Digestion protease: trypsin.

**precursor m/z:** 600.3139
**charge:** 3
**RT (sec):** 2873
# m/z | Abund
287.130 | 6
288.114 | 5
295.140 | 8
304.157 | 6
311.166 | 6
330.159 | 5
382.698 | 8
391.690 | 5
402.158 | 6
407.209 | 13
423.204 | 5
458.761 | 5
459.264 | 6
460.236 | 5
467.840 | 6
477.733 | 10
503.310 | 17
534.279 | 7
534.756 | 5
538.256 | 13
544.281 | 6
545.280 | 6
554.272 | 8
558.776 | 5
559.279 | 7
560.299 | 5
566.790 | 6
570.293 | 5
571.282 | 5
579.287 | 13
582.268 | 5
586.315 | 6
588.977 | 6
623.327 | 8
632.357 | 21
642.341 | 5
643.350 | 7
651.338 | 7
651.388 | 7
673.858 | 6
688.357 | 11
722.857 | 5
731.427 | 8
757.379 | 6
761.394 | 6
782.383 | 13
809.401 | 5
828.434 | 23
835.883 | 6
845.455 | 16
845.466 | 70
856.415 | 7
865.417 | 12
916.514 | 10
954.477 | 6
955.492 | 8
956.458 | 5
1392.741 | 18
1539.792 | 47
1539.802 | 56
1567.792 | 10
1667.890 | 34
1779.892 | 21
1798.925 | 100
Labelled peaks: no assignments
Putative peptide: no reliable match
Observed mass: 1797.920 Da